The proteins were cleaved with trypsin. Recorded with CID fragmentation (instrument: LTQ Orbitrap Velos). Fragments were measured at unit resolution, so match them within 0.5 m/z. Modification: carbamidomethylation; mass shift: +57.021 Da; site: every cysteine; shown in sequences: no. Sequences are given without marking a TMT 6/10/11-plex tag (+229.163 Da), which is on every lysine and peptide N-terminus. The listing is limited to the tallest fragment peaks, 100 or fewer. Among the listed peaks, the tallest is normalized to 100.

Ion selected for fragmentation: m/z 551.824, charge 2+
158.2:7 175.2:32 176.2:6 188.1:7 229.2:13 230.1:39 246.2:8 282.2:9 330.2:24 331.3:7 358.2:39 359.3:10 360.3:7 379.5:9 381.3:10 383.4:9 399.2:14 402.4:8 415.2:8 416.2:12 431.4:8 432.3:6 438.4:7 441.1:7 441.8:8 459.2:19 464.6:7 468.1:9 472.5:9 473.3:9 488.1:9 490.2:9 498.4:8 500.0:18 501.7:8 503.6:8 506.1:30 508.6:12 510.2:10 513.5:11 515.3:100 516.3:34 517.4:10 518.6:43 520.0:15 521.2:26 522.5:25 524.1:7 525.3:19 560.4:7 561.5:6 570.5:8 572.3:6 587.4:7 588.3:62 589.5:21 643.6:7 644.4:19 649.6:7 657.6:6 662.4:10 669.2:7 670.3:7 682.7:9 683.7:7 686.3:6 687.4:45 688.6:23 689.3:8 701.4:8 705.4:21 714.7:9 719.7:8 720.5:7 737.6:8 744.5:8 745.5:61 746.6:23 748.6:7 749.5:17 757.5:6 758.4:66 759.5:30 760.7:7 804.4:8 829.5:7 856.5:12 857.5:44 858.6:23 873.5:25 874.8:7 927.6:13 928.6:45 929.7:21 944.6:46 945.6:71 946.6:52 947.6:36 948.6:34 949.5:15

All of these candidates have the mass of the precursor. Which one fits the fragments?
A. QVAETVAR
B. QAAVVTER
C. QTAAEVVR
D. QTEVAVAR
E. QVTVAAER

Choice D, QTEVAVAR. b and y ions matched: 8 for A, 5 for B, 7 for C, 13 for D and 5 for E.

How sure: 0.99
Fragment assignments: {"175.2": "y1+", "246.2": "y2+", "416.2": "y4+", "515.3": "y5+", "644.4": "y6+", "745.5": "y7+", "358.2": "b1+", "459.2": "b2+", "588.3": "b3+", "687.4": "b4+", "758.4": "b5+", "857.5": "b6+", "928.6": "b7+", "158.2": "y1-NH3+", "229.2": "y2-NH3+", "399.2": "y4-NH3+", "330.2": "a1+", "431.4": "a2+", "560.4": "a3+", "829.5": "a6+", "359.3": "b1+ isotope", "516.3": "y5+ isotope", "589.5": "b3+ isotope", "688.6": "b4+ isotope", "746.6": "y7+ isotope", "759.5": "b5+ isotope", "858.6": "b6+ isotope", "929.7": "b7+ isotope"}